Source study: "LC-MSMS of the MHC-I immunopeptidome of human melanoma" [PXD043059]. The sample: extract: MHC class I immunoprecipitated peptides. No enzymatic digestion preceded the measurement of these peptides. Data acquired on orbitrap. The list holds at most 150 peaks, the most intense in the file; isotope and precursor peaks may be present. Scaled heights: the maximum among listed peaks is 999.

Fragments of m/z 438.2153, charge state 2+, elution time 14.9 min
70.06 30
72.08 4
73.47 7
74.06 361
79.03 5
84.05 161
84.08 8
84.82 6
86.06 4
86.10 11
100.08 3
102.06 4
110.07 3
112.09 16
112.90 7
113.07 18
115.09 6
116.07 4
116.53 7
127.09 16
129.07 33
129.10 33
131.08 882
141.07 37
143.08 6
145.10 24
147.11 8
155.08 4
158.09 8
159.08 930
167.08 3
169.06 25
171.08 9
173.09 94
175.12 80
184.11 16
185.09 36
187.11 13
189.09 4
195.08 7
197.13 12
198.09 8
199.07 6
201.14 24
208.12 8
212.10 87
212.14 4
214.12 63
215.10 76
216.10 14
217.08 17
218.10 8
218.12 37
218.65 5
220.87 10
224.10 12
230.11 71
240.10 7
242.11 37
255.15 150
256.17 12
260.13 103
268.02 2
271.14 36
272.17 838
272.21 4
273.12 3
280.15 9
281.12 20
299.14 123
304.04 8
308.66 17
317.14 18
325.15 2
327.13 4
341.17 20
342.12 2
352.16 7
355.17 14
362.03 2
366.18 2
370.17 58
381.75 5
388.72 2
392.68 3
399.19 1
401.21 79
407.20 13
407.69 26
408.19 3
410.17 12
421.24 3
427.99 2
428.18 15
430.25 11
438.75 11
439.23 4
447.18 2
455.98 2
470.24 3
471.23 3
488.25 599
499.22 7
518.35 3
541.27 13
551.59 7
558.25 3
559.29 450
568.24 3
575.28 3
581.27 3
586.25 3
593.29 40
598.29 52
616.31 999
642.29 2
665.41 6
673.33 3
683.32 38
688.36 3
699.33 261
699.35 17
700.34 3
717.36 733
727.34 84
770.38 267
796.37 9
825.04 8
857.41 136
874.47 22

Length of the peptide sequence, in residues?
A total of 9 residues.

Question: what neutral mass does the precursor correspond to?
The expression (m/z − 1.00728) × 2 evaluates to 874.416 Da.

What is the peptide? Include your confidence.
SATGASEPR (confident, 99%)

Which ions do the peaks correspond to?
616.31 [y6]; 159.08 [b2]; 131.08 [a2]; 272.17 [y2]; 717.36 [y7]; 488.25 [y4]; 559.29 [y5]; 74.06 [T immonium]; 770.38 [y8-18]; 84.05 [E-18 immonium]; 255.15 [y2-17]; 299.14 [b4-18]; 260.13 [b3]; 173.09 [internal AT]; 212.10 [internal ATG-18]; 175.12 [y1]; 401.21 [y3]; 230.11 [internal ATG]; 370.17 [b5-18]; 598.29 [y6-18]; 242.11 [b3-18]; 141.07 [b2-18]; 271.14 [y5-18^2]; 129.07 [internal GA]; 70.06 [P immonium]; 145.10 [internal AT-28]; 317.14 [b4]; 308.66 [y6^2]; 217.08 [internal SE]; 699.35 [y7-18]; 112.09 [R-17 immonium]; 216.10 [internal GAS]; 541.27 [y5-18]; 280.15 [y5^2]; 158.09 [y1-17]; 198.09 [internal GAS-18]; 199.07 [internal SE-18]; 102.06 [E immonium]; 189.09 [internal SE-28]; 155.08 [internal AT-18]; 470.24 [y4-18]; 471.23 [y4-17]; 586.25 [b7-18]